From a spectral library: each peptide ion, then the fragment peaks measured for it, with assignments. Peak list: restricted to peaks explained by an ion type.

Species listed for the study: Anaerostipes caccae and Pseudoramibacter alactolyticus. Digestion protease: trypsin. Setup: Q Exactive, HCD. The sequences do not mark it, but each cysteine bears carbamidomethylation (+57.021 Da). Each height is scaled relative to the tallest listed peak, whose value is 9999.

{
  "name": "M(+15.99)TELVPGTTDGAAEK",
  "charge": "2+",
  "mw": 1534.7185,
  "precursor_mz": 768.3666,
  "peak_list": {"129.10": [761, "y1-H2O"], "147.11": [361, "y1"], "249.09": [3174, "b2"], "378.13": [2440, "b3"], "427.22": [604, "b4-CH4SO"], "463.22": [826, "a4"], "472.20": [646, "int(PGTTD)"], "473.21": [848, "b4-H2O"], "473.73": [491, "y10 2+"], "475.25": [1330, "y5"], "491.22": [2322, "b4"], "572.27": [581, "b5-H2O"], "590.28": [779, "b5"], "691.32": [670, "y7"], "849.40": [427, "y9"], "928.43": [1078, "y10-H2O"], "946.45": [9999, "b9"], "1045.51": [1059, "y11"]}
}
Estimated confidence: 0.99

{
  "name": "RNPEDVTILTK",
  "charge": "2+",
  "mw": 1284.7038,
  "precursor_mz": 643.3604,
  "peak_list": {"102.06": [2257, "immonium E"], "129.10": [9999, "y1-H2O"], "130.09": [3456, "y1-NH3"], "147.11": [6268, "y1"], "173.13": [1246, "int(VT-CO)"], "201.12": [1108, "int(VT)"], "215.14": [1069, "int(TI)"], "230.15": [2401, "y2-H2O"], "248.16": [7944, "y2"], "271.15": [827, "b2"], "361.24": [3879, "y3"], "397.69": [2075, "b7-H2O 2+"], "406.70": [1476, "b7 2+"], "454.24": [2645, "b8-H2O 2+"], "612.27": [5284, "b5"], "634.35": [2007, "precursor-H2O 2+"], "634.86": [2044, "precursor-NH3 2+"], "711.34": [2373, "b6"], "794.38": [5413, "b7-H2O"], "812.39": [8221, "b7"], "897.48": [4372, "a8"], "925.48": [9794, "b8"], "1010.56": [3166, "a9"], "1038.56": [5730, "b9"], "1111.61": [966, "y10-H2O"], "1139.61": [2437, "b10"]}
}
Estimated confidence: 0.99

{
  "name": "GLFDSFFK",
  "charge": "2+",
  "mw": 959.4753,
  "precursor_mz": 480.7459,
  "peak_list": {"84.08": [403, "immonium K-NH3"], "86.10": [5854, "immonium L/I"], "120.08": [6586, "immonium F"], "129.10": [577, "y1-H2O"], "130.09": [467, "y1-NH3"], "143.12": [9999, "a2"], "147.11": [906, "y1"], "171.11": [1435, "b2"], "235.11": [601, "int(SF)"], "263.10": [842, "int(FD)"], "294.18": [2187, "y2"], "332.12": [775, "int(FDS-H2O)"], "350.13": [1084, "int(FDS)"], "424.22": [240, "y3-NH3"], "441.24": [258, "y3"], "528.28": [2103, "y4"], "643.31": [2344, "y5"], "790.38": [3252, "y6"]}
}
Estimated confidence: 0.99